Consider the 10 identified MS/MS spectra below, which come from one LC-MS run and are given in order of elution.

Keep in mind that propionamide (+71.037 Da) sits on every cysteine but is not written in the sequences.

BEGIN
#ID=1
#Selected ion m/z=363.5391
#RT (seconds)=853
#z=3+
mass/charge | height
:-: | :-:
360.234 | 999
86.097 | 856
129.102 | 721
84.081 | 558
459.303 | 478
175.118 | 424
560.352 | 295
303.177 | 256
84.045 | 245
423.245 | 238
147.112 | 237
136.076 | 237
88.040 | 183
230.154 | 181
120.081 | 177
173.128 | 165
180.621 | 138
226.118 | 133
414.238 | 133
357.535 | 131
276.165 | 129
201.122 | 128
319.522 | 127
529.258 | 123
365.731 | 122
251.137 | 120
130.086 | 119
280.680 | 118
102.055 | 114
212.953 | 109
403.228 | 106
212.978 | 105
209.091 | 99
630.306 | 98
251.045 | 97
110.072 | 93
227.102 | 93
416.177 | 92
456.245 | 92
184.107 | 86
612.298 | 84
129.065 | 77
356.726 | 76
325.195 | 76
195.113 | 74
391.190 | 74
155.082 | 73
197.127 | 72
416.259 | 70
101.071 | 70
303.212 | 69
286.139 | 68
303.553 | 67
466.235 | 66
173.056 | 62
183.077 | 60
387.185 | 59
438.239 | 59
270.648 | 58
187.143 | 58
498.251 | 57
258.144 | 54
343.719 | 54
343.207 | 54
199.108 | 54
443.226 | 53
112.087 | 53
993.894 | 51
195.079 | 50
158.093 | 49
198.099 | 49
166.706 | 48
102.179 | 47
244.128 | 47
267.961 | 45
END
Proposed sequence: DKDGLTVGKR (98%)
Intensity explained: 58%; Precursor neutral mass: 1087.595 Da
Annotated peaks:
84.081,K-NH3 immonium
86.097,L/I immonium
88.040,a(1)
112.087,R-NH3 immonium
158.093,y(1)-NH3
173.056,internal DG
173.128,internal TV-CO
175.118,y(1)
180.621,y(3)++
201.122,internal TV
226.118,b(2)-H2O
227.102,b(2)-NH3
230.154,y(4)++
244.128,b(2)
258.144,internal TVG
280.680,y(5)++
286.139,internal DGL
303.212,y(2)
325.195,y(9)+++
343.207,y(3)-NH3
356.726,y(7)-H2O++
357.535,parent-H2O+++
360.234,y(3)
365.731,y(7)++
387.185,internal DGLT
414.238,y(8)-H2O++
416.177,b(4)
423.245,y(8)++
459.303,y(4)
529.258,b(5)
560.352,y(5)
612.298,b(6)-H2O
630.306,b(6)

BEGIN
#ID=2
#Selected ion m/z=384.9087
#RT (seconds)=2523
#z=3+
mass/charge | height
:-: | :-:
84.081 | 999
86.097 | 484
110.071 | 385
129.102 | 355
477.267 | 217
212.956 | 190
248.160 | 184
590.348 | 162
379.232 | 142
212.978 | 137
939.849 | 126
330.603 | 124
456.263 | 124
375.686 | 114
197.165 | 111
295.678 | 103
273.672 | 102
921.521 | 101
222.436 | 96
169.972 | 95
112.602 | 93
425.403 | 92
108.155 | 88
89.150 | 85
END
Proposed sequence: KIALHLTQTK (90%)
Intensity explained: 69%; Precursor neutral mass: 1151.704 Da
Annotated peaks:
84.081,K-NH3 immonium
86.097,L/I immonium
110.071,H immonium
129.102,y(1)-H2O
248.160,y(2)
273.672,b(5)-NH3++
295.678,y(5)++
379.232,parent-NH3+++
456.263,y(8)++
477.267,y(4)
590.348,y(5)

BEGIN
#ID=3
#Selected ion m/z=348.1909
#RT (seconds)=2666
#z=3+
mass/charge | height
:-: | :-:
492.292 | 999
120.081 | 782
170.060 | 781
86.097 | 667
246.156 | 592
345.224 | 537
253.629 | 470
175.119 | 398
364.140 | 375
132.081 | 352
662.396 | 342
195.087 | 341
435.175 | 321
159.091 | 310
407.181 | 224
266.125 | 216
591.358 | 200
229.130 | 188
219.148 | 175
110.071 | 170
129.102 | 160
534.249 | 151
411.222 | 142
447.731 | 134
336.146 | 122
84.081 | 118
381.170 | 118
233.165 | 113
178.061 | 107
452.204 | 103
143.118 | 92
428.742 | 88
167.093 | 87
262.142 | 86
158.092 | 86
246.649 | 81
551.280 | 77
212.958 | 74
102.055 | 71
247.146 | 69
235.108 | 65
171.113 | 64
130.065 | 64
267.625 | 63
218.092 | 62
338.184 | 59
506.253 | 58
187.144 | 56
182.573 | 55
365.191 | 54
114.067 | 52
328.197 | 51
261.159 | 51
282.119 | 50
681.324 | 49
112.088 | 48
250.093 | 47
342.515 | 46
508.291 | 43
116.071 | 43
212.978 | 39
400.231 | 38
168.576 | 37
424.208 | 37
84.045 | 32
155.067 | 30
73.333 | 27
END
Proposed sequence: WGHAVFVAR (99%)
Intensity explained: 53%; Precursor neutral mass: 1041.551 Da
Annotated peaks:
110.071,H immonium
112.088,R-NH3 immonium
120.081,F immonium
143.118,internal AV-CO
158.092,y(1)-NH3
159.091,W immonium
167.093,internal GH-CO
171.113,internal AV
175.119,y(1)
195.087,internal GH
219.148,internal VF-CO
229.130,y(2)-NH3
246.156,y(2)
246.649,y(4)++
247.146,internal VF
266.125,internal GHA
328.197,y(3)-NH3
342.515,parent-NH3+++
345.224,y(3)
365.191,internal GHAV
381.170,b(3)
400.231,y(7)++
424.208,a(4)
428.742,y(8)++
452.204,b(4)
492.292,y(4)
591.358,y(5)
662.396,y(6)

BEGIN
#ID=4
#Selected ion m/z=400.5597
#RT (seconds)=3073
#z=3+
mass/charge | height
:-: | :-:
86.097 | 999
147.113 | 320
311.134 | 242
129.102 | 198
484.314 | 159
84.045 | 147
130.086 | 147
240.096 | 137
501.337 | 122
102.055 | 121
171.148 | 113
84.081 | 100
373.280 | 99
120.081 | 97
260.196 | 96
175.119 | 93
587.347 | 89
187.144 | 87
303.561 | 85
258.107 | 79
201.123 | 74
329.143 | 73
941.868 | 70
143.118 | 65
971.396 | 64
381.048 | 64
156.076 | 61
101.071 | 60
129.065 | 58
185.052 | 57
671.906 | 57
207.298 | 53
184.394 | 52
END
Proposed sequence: EQAAEGLQLIK (99%)
Intensity explained: 73%; Precursor neutral mass: 1198.657 Da
Annotated peaks:
84.045,E-H2O immonium
84.081,K-NH3 immonium
86.097,L/I immonium
101.071,Q immonium
102.055,a(1)
129.102,y(1)-H2O
130.086,y(1)-NH3
147.113,y(1)
187.144,y(3)++
240.096,b(2)-H2O
258.107,b(2)
260.196,y(2)
311.134,b(3)-H2O
329.143,b(3)
373.280,y(3)
484.314,y(4)-NH3
501.337,y(4)

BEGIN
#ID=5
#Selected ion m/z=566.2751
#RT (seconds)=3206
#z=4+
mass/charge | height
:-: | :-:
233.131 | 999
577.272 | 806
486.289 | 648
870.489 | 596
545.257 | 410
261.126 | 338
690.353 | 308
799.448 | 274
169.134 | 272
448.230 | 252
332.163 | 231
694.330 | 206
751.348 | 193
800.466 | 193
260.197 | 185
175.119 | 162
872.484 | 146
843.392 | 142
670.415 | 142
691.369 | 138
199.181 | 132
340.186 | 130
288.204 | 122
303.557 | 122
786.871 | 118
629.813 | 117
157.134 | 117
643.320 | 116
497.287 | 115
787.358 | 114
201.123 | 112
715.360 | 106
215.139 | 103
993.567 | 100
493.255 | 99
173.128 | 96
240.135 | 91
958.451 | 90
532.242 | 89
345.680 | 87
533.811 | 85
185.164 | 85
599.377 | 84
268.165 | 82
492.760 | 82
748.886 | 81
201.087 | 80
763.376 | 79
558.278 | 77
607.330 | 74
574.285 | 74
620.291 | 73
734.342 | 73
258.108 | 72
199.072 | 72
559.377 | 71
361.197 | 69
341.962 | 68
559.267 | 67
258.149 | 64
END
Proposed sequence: KEATDPRPYEAENAIESWR (99%)
Intensity explained: 31%; Precursor neutral mass: 2261.071 Da
Annotated peaks:
175.119,y(1)
240.135,b(2)-H2O
258.149,b(2)
345.680,y(5)++
361.197,y(2)
448.230,y(3)
545.257,b(5)
559.267,y(4)-H2O
577.272,y(4)
629.813,b(11)++
643.320,internal PRPYE
690.353,y(5)
694.330,b(12)++
751.348,b(13)++
786.871,b(14)++
958.451,y(16)-H2O++
Apparently also in the isolation window: M[Oxidation]IAEAIPELK (2+, m/z 565.81): y(2) 260.197, b(2) 261.126, b(3) 332.163, y(4) 486.289, b(5) 532.242, y(5) 599.377, y(6) 670.415, y(8) 870.489

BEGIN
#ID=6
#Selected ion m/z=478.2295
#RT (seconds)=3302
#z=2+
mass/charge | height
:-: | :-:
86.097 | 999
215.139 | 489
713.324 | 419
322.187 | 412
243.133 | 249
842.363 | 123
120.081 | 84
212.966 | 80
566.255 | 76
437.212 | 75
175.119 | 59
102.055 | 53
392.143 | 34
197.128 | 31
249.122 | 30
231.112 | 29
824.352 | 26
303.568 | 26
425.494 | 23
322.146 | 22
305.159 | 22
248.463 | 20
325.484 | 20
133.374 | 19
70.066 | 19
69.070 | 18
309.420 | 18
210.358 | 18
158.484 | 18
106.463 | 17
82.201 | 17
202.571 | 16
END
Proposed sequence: IEFEDFR (99%)
Intensity explained: 88%; Precursor neutral mass: 954.444 Da
Annotated peaks:
86.097,L/I immonium
102.055,E immonium
120.081,F immonium
175.119,y(1)
215.139,a(2)
243.133,b(2)
305.159,y(2)-NH3
322.187,y(2)
392.143,internal FED
437.212,y(3)
566.255,y(4)
713.324,y(5)
824.352,y(6)-H2O
842.363,y(6)

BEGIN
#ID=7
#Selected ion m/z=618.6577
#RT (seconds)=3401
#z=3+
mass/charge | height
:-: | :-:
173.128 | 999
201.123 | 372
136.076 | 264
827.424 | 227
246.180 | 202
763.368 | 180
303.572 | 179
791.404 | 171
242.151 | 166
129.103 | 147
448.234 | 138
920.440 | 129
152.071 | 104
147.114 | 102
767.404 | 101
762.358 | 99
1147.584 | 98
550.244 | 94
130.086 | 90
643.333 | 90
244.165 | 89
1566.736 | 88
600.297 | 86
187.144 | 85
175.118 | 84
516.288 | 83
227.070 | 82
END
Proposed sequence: SIIQQHNLETLESDVK (90%)
Intensity explained: 65%; Precursor neutral mass: 1852.951 Da
Annotated peaks:
129.103,y(1)-H2O
130.086,y(1)-NH3
147.114,y(1)
173.128,a(2)
201.123,b(2)
242.151,internal IQ
246.180,y(2)
448.234,y(4)
762.358,y(13)-NH3++
791.404,y(7)
827.424,y(14)++
920.440,y(8)
1147.584,y(10)

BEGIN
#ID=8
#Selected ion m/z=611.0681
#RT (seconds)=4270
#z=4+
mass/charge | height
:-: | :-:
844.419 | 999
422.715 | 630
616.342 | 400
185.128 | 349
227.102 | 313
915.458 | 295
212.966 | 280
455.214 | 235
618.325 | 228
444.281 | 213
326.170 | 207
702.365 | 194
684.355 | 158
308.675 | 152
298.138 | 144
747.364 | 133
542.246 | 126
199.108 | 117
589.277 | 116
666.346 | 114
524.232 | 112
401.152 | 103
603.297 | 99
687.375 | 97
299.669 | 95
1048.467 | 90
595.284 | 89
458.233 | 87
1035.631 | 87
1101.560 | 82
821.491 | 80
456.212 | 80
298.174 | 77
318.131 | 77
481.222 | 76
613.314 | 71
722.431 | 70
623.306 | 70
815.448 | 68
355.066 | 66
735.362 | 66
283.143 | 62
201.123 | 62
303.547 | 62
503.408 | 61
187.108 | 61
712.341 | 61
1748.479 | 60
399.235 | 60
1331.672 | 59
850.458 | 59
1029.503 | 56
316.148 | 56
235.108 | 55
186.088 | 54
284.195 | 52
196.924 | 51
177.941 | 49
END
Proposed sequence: AIVTTDTLAPEVESVAPECPSLK (90%)
Intensity explained: 61%; Precursor neutral mass: 2440.243 Da
Annotated peaks:
185.128,b(2)
187.108,internal SV
199.108,internal PE-CO
201.123,internal VT
227.102,internal PE
284.195,b(3)
298.138,internal APE
298.174,internal PSL
316.148,internal VES
318.131,internal TTD
326.170,internal PEV
422.715,y(7)++
444.281,y(4)
455.214,internal PEVE
458.233,y(8)++
542.246,internal PEVES
618.325,y(5)
684.355,b(7)-H2O
702.365,b(7)
747.364,y(6)
815.448,b(8)
844.419,y(7)
915.458,y(8)
1101.560,y(10)

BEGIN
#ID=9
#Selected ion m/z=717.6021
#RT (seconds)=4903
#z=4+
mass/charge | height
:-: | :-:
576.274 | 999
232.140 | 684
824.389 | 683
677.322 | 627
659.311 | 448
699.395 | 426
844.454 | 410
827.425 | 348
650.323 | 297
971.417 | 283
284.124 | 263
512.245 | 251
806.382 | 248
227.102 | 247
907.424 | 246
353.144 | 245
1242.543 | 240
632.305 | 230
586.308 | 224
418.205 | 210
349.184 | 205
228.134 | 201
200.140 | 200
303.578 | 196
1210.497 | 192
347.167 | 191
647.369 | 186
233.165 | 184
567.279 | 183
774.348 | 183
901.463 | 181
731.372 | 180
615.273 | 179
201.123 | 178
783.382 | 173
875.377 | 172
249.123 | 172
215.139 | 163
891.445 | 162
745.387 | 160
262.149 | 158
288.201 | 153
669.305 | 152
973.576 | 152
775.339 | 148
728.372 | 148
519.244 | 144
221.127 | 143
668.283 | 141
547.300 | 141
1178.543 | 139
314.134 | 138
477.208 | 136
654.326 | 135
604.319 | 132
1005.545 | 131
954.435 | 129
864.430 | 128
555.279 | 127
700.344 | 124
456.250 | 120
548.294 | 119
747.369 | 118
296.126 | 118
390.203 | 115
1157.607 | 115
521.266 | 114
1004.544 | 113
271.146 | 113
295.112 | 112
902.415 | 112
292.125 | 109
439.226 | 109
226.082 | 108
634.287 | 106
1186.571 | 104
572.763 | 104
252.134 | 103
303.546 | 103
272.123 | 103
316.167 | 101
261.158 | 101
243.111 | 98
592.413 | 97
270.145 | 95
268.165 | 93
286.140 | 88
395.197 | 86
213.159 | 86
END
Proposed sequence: LFENQLVGPESIANIGDVM[Oxidation]FTGTADGR (99%)
Intensity explained: 55%; Precursor neutral mass: 2866.379 Da
Annotated peaks:
200.140,internal NI-CO
201.123,internal SI
213.159,internal LV
221.127,internal FT-CO
227.102,internal PE
228.134,internal NI
232.140,y(2)
233.165,a(2)
249.123,internal FT
261.158,b(2)
272.123,internal GDV
284.124,internal GPE
286.140,internal IGD
295.112,internal M[Oxidation]F
296.126,internal PES-H2O
314.134,internal PES
347.167,y(3)
390.203,b(3)
418.205,y(4)
477.208,y(9)-H2O++
519.244,y(5)
576.274,y(6)
615.273,b(5)-NH3
632.305,b(5)
659.311,y(7)-H2O
669.305,y(13)-H2O++
677.322,y(7)
745.387,b(6)
806.382,y(8)-H2O
824.389,y(8)
827.425,b(7)-NH3
844.454,b(7)
901.463,b(8)
907.424,y(9)-CH4SO
971.417,y(9)
1178.543,y(12)-CH4SO
1242.543,y(12)

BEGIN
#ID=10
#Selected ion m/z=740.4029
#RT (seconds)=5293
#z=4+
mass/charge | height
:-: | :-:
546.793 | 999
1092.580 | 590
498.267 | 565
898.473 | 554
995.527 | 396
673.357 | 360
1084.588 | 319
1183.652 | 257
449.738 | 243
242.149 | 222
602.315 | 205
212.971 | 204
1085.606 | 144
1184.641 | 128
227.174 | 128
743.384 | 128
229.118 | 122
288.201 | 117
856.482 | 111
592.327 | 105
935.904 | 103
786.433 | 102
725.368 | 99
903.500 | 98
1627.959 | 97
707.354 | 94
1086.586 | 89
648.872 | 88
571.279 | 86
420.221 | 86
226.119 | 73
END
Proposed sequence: LLGSDGSLLLDVLQLAEEPPPQAGQELR (90%)
Intensity explained: 79%; Precursor neutral mass: 2957.582 Da
Annotated peaks:
226.119,internal PQ
227.174,b(2)
229.118,internal LD
242.149,internal LQ
288.201,y(2)
420.221,internal PPPQ
449.738,y(8)++
498.267,y(9)++
546.793,y(10)++
602.315,y(5)
673.357,y(6)
743.384,b(8)
856.482,b(9)
898.473,y(8)
995.527,y(9)
1084.588,b(11)
1092.580,y(10)
1183.652,b(12)

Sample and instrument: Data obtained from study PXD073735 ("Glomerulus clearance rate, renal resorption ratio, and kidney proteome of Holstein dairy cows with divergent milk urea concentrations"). The sample comes from Bos taurus. The study asks why Holstein dairy cows with high milk urea concentrations have lower renal clearance of urea, uric acid and creatinine. It compares renal clearance and the kidney cortex and medulla proteome of 9 high-milk-urea cows with 9 low-milk-urea cows kept on the same diet. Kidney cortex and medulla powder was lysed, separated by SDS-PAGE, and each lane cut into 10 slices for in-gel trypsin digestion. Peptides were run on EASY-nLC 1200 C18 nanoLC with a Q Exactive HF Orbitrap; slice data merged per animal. Digestion enzyme: trypsin. The spectra were recorded on Q Exactive HF.